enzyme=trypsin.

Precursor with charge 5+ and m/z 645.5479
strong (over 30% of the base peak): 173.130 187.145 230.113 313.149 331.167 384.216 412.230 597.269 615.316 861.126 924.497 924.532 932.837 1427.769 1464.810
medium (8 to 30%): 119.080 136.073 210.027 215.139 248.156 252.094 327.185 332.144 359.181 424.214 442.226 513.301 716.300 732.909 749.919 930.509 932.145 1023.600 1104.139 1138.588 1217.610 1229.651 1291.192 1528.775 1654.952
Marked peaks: [(230.113, "b2+"), (248.156, "y2+"), (313.149, "b3-H2O+"), (331.167, "b3+"), (332.144, "internal TET"), (615.316, "y5+"), (732.909, "y13++"), (924.532, "y8+"), (1023.600, "y9+"), (1138.588, "y10+"), (1464.810, "y13+")]
Sequence: TQTVTISDTANAVKSEIPTKDVPIVHTETK
Est. probability: 0.90
Competing matches: none close
Modified residues: none
Theoretical neutral mass: 3222.6984 Da
Matched intensity: 35%
Organism: Mus musculus